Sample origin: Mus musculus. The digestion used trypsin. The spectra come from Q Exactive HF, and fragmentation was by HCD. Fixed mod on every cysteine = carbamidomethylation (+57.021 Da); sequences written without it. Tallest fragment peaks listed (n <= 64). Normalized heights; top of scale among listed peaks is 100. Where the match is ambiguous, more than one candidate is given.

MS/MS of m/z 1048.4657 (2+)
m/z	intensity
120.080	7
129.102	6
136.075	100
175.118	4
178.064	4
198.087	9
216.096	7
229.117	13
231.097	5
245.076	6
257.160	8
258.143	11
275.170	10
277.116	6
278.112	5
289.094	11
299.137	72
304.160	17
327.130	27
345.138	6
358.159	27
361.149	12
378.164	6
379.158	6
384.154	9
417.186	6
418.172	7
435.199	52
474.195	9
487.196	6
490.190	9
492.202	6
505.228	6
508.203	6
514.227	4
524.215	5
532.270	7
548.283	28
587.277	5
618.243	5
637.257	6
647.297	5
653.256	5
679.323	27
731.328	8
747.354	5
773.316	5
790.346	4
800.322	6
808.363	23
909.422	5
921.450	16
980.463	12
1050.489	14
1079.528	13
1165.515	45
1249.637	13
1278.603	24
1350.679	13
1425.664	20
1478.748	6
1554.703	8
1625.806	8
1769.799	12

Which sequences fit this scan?
1. YYGGTEFIDELEMLCQK [almost certain]

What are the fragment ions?
120.080	imm(F)
129.102	y1-H2O
136.075	imm(Y)
198.087	internal GGT-H2O
216.096	internal GGT
229.117	internal ID
231.097	internal TE
245.076	internal DE
257.160	y2-H2O
258.143	y2-NH3
275.170	y2
277.116	internal EF
278.112	internal YGG
289.094	internal CQ
299.137	a2
327.130	b2
345.138	internal GGTE
358.159	internal IDE
378.164	internal TEF
379.158	internal YGGT
384.154	b3
417.186	y3-H2O
418.172	y3-NH3
435.199	y3
505.228	internal EFID
524.215	b5-H2O
548.283	y4
653.256	b6-H2O
679.323	y5
790.346	y6-H2O
800.322	b7-H2O
808.363	y6
921.450	y7
1050.489	y8
1165.515	y9
1278.603	y10
1425.664	y11
1554.703	y12
1769.799	y15

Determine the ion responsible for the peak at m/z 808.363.
m/z 808.363 is y6: the last 6 residues (EMLCQK), charge 1+.